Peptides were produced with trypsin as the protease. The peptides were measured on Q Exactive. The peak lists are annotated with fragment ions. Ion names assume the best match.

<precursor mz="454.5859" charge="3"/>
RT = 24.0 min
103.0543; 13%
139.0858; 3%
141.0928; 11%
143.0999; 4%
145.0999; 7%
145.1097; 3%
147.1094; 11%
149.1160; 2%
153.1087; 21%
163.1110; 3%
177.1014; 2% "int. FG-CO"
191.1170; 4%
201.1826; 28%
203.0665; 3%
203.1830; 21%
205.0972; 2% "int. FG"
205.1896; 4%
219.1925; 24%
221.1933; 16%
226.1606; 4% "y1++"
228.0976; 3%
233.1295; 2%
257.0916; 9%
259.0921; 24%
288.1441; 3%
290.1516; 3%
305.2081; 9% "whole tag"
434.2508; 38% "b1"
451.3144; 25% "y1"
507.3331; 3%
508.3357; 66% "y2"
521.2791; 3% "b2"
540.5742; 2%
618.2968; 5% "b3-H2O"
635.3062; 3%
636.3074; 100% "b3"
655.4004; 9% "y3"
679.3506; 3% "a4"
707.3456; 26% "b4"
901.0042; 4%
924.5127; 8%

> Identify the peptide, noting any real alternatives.
(itraq8)-ESDAFGK(itraq8) (0.99)

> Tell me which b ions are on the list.
b1, b2, b3 and b4.

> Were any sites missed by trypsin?
None present.

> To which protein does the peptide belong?
Uncharacterized protein (T4B_2638, A0A0V1JAJ5), residues 76 to 82 (not unique: other genes encoding it, 2).